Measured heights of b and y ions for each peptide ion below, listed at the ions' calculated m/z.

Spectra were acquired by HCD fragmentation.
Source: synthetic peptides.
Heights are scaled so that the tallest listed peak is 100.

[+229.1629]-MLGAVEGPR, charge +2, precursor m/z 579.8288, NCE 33
175.119, 12 "y1"
272.172, 5 "y2"
329.193, 100 "y3"
361.211, 37 "b1"
458.236, 4 "y4"
474.295, 20 "b2"
531.316, 13 "b3"
557.304, 4 "y5"
602.353, 45 "b4"
628.341, 6 "y6"
685.363, 28 "y7"
701.422, 49 "b5"
798.447, 40 "y8"
830.464, 77 "b6"
887.486, 25 "b7"

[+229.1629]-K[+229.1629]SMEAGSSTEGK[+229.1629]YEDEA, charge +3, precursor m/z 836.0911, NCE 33
294.218, 11 "b1 2+"
334.124, 5 "y3"
337.734, 11 "b2 2+"
403.254, 24 "b3 2+"
463.167, 3 "y4"
467.775, 100 "b4 2+"
503.294, 54 "b5 2+"
531.805, 51 "b6 2+"
575.321, 73 "b7 2+"
585.280, 5 "y8 2+"
587.428, 8 "b1"
618.837, 62 "b8 2+"
626.230, 5 "y5"
669.360, 41 "b9 2+"
674.460, 3 "b2"
679.320, 3 "y10 2+"
733.882, 81 "b10 2+"
762.392, 11 "b11 2+"
805.501, 5 "b3"
934.543, 11 "b4"
941.021, 22 "b12 2+"
983.488, 11 "y6"
1005.580, 8 "b5"
1022.553, 8 "b13 2+"
1040.510, 59 "y7"
1062.602, 8 "b6"
1087.074, 8 "b14 2+"
1144.588, 8 "b15 2+"
1149.634, 8 "b7"
1169.552, 24 "y8"
1236.666, 5 "b8"
1270.600, 16 "y9"
1357.632, 11 "y10"
1444.664, 3 "y11"
1466.756, 3 "b10"
1501.686, 8 "y12"
1572.723, 8 "y13"

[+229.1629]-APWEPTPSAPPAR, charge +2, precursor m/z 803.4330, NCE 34
175.119, 15 "y1"
301.207, 100 "b1"
343.209, 2 "y3"
348.195, 3 "y7 2+"
398.260, 5 "b2"
398.719, 1 "y8 2+"
440.262, 25 "y4"
447.246, 1 "y9 2+"
511.299, 6 "y5"
584.339, 10 "b3"
598.331, 1 "y6"
653.333, 6 "y12 2+"
695.383, 17 "y7"
713.382, 38 "b4"
796.431, 3 "y8"
893.484, 86 "y9"
911.482, 10 "b6"
1022.527, 13 "y10"
1095.567, 3 "b8"
1166.604, 11 "b9"
1208.606, 8 "y11"
1305.659, 73 "y12"
1431.747, 4 "b12"

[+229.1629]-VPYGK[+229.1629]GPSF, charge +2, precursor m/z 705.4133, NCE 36
329.239, 51 "b1"
350.171, 2 "y3"
407.193, 1 "y4"
426.291, 1 "b2"
492.771, 3 "y7 2+"
502.321, 3 "b5 2+"
530.831, 3 "b6 2+"
541.298, 11 "y8 2+"
589.355, 2 "b3"
622.874, 3 "b8 2+"
646.376, 1 "b4"
764.450, 7 "y5"
821.472, 22 "y6"
984.535, 11 "y7"
1081.588, 100 "y8"

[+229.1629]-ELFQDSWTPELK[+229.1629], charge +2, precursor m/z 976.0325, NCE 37
359.213, 65 "b1"
376.276, 44 "y1"
472.297, 47 "b2"
489.360, 34 "y2"
618.402, 5 "y3"
619.365, 29 "b3"
715.455, 100 "y4"
747.424, 16 "b4"
816.503, 23 "y5"
862.451, 53 "b5"
949.483, 23 "b6"
1002.582, 6 "y6"
1089.614, 16 "y7"
1135.562, 10 "b7"
1204.641, 6 "y8"
1236.610, 12 "b8"
1332.700, 3 "y9"
1462.705, 3 "b10"
1479.768, 3 "y10"
1575.789, 2 "b11"
1592.852, 2 "y11"

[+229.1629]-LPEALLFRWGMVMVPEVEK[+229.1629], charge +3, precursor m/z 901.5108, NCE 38
343.254, 100 "b1"
376.276, 60 "y1"
415.745, 5 "y5 2+"
440.307, 2 "b2"
505.318, 29 "y2"
569.350, 13 "b3"
585.366, 7 "b8 2+"
604.387, 29 "y3"
640.387, 18 "b4"
674.364, 5 "y10 2+"
706.916, 3 "b10 2+"
733.429, 10 "y4"
753.471, 25 "b5"
772.436, 10 "b11 2+"
821.971, 15 "b12 2+"
830.482, 99 "y5"
845.455, 3 "y12 2+"
866.555, 21 "b6"
887.491, 20 "b13 2+"
918.989, 2 "y13 2+"
929.551, 12 "y6"
937.025, 11 "b14 2+"
975.531, 4 "y14 2+"
1013.623, 9 "b7"
1032.073, 2 "y15 2+"
1050.073, 6 "b16 2+"
1060.591, 10 "y7"
1067.591, 11 "y16 2+"
1099.607, 1 "b17 2+"
1132.113, 3 "y17 2+"
1159.659, 5 "y8"
1164.128, 2 "b18 2+"
1169.724, 2 "b8"
1180.639, 56 "y18 2+"
1290.700, 2 "y9"
1347.721, 5 "y10"
1533.801, 4 "y11"
1642.934, 1 "b12"
1689.902, 2 "y12"
1773.975, 2 "b13"
1873.043, 3 "b14"

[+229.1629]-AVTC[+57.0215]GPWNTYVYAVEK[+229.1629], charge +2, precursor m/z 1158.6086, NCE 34
301.207, 84 "b1"
376.276, 94 "y1"
400.276, 98 "b2"
501.323, 57 "b3"
505.318, 82 "y2"
604.387, 47 "y3"
661.354, 55 "b4"
675.424, 79 "y4"
718.376, 64 "b5"
815.428, 4 "b6"
838.487, 100 "y5"
937.556, 49 "y6"
1001.508, 27 "b7"
1008.509, 4 "y15 2+"
1100.619, 41 "y7"
1115.551, 33 "b8"
1201.667, 26 "y8"
1216.598, 23 "b9"
1315.710, 25 "y9"
1379.661, 26 "b10"
1478.730, 34 "b11"
1598.842, 14 "y11"
1641.793, 13 "b12"
1655.863, 14 "y12"
1712.830, 7 "b13"
1811.899, 6 "b14"
1815.894, 5 "y13"
1940.941, 4 "b15"

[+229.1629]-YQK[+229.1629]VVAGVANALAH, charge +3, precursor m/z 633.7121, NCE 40
156.077, 100 "y1"
227.114, 32 "y2"
340.198, 3 "y3"
393.234, 4 "b1"
411.235, 1 "y4"
439.779, 8 "b3 2+"
489.313, 14 "b4 2+"
521.292, 3 "b2"
538.847, 20 "b5 2+"
574.366, 17 "b6 2+"
602.876, 53 "b7 2+"
652.411, 37 "b8 2+"
687.929, 34 "b9 2+"
744.951, 50 "b10 2+"
780.469, 15 "b11 2+"
878.550, 1 "b3"
977.618, 2 "b4"
1076.687, 2 "b5"
1147.724, 2 "b6"
1204.745, 1 "b7"
1303.814, 1 "b8"

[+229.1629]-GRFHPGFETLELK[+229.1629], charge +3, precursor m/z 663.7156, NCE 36
222.150, 9 "b2 2+"
287.192, 3 "b1"
364.214, 17 "b4 2+"
376.276, 100 "y1"
412.740, 7 "b5 2+"
441.251, 14 "b6 2+"
443.293, 6 "b2"
489.360, 73 "y2"
514.785, 16 "b7 2+"
579.306, 35 "b8 2+"
583.337, 3 "y8 2+"
590.361, 8 "b3"
618.402, 53 "y3"
629.830, 14 "b9 2+"
631.863, 66 "y9 2+"
686.372, 18 "b10 2+"
727.420, 34 "b4"
731.486, 32 "y4"
750.893, 23 "b11 2+"
807.435, 10 "b12 2+"
832.534, 33 "y5"
881.494, 11 "b6"
961.577, 11 "y6"
1028.563, 4 "b7"
1108.645, 11 "y7"
1157.605, 5 "b8"
1262.719, 12 "y9"
1500.780, 4 "b11"

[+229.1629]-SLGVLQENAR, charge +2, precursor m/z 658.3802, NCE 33
175.119, 60 "y1"
246.156, 14 "y2"
317.202, 68 "b1"
360.199, 59 "y3"
430.286, 40 "b2"
487.308, 37 "b3"
489.242, 9 "y4"
586.376, 100 "b4"
617.300, 19 "y5"
699.460, 70 "b5"
730.384, 28 "y6"
827.519, 34 "b6"
829.453, 10 "y7"
886.474, 47 "y8"
956.561, 28 "b7"
999.558, 32 "y9"
1070.604, 15 "b8"
1141.641, 17 "b9"

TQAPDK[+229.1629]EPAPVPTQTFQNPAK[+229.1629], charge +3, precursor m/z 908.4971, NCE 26
230.114, 21 "b2"
301.151, 14 "b3"
376.276, 21 "y1"
544.366, 100 "y3"
584.314, 7 "b9 2+"
632.840, 7 "b10 2+"
658.409, 36 "y4"
680.875, 86 "y10 2+"
682.375, 43 "b11 2+"
778.935, 21 "y12 2+"
786.467, 29 "y5"
845.454, 7 "b14 2+"
862.980, 7 "y14 2+"
895.978, 7 "b15 2+"
933.536, 21 "y6"
999.531, 21 "b7"
1033.541, 7 "b17 2+"
1034.583, 14 "y7"
1167.621, 29 "b9"
1360.742, 29 "y10"
1363.742, 36 "b11"

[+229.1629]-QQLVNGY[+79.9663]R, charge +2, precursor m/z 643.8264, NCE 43
175.119, 78 "y1"
358.229, 76 "b1"
418.149, 5 "y2"
475.170, 21 "y3"
486.287, 100 "b2"
589.213, 23 "y4"
599.371, 82 "b3"
688.281, 23 "y5"
698.440, 31 "b4"
801.365, 20 "y6"
812.483, 13 "b5"
869.504, 11 "b6"
929.424, 2 "y7"

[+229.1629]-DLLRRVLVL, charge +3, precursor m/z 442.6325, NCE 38
132.102, 47 "y1"
231.170, 19 "y2"
345.197, 100 "b1"
364.237, 8 "b4 2+"
378.266, 3 "y6 2+"
434.808, 58 "y7 2+"
442.287, 24 "b5 2+"
458.281, 37 "b2"
491.350, 79 "y8 2+"
548.364, 13 "b7 2+"
571.365, 6 "b3"
597.898, 3 "b8 2+"
599.424, 5 "y5"
727.466, 2 "b4"

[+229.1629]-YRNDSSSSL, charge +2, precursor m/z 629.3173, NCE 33
132.102, 8 "y1"
219.134, 23 "y2"
306.166, 3 "y3"
389.706, 100 "b4 2+"
393.234, 1 "b1"
433.222, 8 "b5 2+"
476.738, 10 "b6 2+"
480.230, 1 "y5"
520.254, 21 "b7 2+"
563.770, 40 "b8 2+"
778.405, 3 "b4"
865.437, 2 "b5"
1039.501, 3 "b7"
1126.533, 1 "b8"